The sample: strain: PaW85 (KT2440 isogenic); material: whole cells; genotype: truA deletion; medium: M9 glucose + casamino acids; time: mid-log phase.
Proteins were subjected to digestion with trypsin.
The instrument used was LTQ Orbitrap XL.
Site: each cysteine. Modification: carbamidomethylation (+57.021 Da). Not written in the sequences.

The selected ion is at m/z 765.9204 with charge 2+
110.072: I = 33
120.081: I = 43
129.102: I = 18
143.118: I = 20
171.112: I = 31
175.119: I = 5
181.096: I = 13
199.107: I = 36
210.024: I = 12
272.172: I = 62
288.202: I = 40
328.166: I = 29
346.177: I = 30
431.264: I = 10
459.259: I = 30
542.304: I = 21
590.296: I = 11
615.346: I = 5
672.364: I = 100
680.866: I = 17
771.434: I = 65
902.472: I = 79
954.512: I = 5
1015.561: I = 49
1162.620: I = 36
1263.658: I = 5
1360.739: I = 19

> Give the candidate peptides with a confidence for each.
AVPTFLMVGTLEPR
Estimated confidence: 99%

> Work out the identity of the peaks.
120.081 (imm F) | 143.118 (a2) | 171.112 (b2) | 175.119 (y1) | 181.096 (int(PT-18)) | 199.107 (int(PT)) | 272.172 (y2) | 328.166 (int(PTF-18)) | 346.177 (int(PTF)) | 459.259 (int(PTFL)) | 590.296 (int(PTFLM)) | 615.346 (y5) | 672.364 (y6) | 680.866 (y12^2) | 771.434 (y7) | 902.472 (y8) | 1015.561 (y9) | 1162.620 (y10) | 1263.658 (y11) | 1360.739 (y12)

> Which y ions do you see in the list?
y1, y2, y5, y6, y7, y8, y9, y10, y11 and y12.

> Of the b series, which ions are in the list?
b2.

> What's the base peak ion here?
For m/z 672.364, the assignment is y6: the last 6 residues (GTLEPR), charge 1+.

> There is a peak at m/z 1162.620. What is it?
For m/z 1162.620, the assignment is y10: the last 10 residues (FLMVGTLEPR), charge 1+.